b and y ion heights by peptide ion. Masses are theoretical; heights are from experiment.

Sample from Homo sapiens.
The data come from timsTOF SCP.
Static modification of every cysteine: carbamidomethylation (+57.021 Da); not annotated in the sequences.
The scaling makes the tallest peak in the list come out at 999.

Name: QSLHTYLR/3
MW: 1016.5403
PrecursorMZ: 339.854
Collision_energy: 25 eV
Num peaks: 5
288.20 165 y2
345.19 999 y5++
451.27 661 y3
552.31 946 y4
689.37 436 y5

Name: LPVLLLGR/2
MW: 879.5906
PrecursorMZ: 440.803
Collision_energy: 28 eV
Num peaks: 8
310.21 230 b3
345.22 246 y3
423.30 183 b4
458.31 567 y4
536.38 249 b5
571.39 999 y5
670.46 419 y6
767.51 205 y7

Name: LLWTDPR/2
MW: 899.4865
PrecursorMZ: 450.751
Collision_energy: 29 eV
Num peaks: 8
227.18 555 b2
272.17 999 y2
387.20 123 y3
488.25 473 y4
514.30 245 b4
629.33 275 b5
674.33 783 y5
787.41 193 y6

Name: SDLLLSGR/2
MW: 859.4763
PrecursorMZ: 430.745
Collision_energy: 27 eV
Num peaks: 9
316.15 432 b3
319.17 516 y3
429.23 146 b4
432.26 751 y4
542.32 151 b5
545.34 999 y5
658.42 250 y6
686.37 66 b7
773.45 143 y7

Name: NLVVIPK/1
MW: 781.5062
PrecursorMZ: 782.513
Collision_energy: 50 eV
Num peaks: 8
228.13 400 b2
244.17 415 y2
327.20 999 b3
357.25 610 y3
426.27 922 b4
456.32 661 y4
539.36 983 b5
555.39 256 y5

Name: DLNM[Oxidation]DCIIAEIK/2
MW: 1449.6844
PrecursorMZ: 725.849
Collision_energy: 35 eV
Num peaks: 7
343.16 905 b3
389.24 999 y3
460.28 659 y4
490.20 170 b4
686.44 980 y6
961.50 735 y8
1222.58 923 y10

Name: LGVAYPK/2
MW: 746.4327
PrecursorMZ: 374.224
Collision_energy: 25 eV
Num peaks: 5
244.17 777 y2
407.23 577 y3
478.27 777 y4
577.33 392 y5
634.36 999 y6

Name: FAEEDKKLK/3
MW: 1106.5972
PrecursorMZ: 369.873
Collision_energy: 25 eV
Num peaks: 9
260.20 804 y2
348.16 164 b3
380.73 460 y6++
388.29 609 y3
445.25 874 y7++
480.77 999 y8++
516.39 289 y4
631.41 421 y5
760.46 531 y6

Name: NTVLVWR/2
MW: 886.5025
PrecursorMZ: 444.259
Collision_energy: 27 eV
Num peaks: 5
428.25 764 b4
460.27 989 y3
573.35 999 y4
672.42 714 y5
773.47 306 y6

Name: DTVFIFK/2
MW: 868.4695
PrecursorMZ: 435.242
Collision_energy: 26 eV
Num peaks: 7
217.08 344 b2
294.18 794 y2
407.27 691 y3
463.22 324 b4
554.33 999 y4
653.40 608 y5
754.45 237 y6

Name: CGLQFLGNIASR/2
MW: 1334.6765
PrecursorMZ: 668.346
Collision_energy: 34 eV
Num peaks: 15
218.06 249 b2
262.15 330 y2
331.14 365 b3
333.19 252 y3
446.27 235 y4
459.20 221 b4
560.32 179 y5
606.27 203 b5
617.34 999 y6
719.35 358 b6
730.42 224 y7
877.49 88 y8
1005.55 161 y9
1118.63 214 y10
1175.65 207 y11

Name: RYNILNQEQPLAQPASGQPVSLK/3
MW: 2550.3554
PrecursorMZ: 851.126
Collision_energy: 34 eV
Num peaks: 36
347.23 55 y3
434.21 154 b3
451.75 259 b7++
492.28 999 y10++
516.27 242 b8++
543.35 427 y5
547.30 495 b4
556.31 231 y11++
580.30 418 b9++
628.82 182 b10++
660.38 347 b5
671.41 113 y6
685.36 325 b11++
696.90 410 y14++
720.88 350 b12++
728.43 157 y7
760.93 333 y15++
774.43 215 b6
784.91 743 b13++
815.46 77 y8
825.45 267 y16++
833.44 154 b14++
868.96 190 b15++
886.50 146 y9
902.48 239 b7
912.47 228 b16++
946.50 245 y18++
983.55 457 y10
1005.01 317 b18++
1031.53 143 b8
1111.61 204 y11
1159.59 212 b9
1182.65 237 y12
1256.64 91 b10
1295.73 182 y13
1440.76 74 b12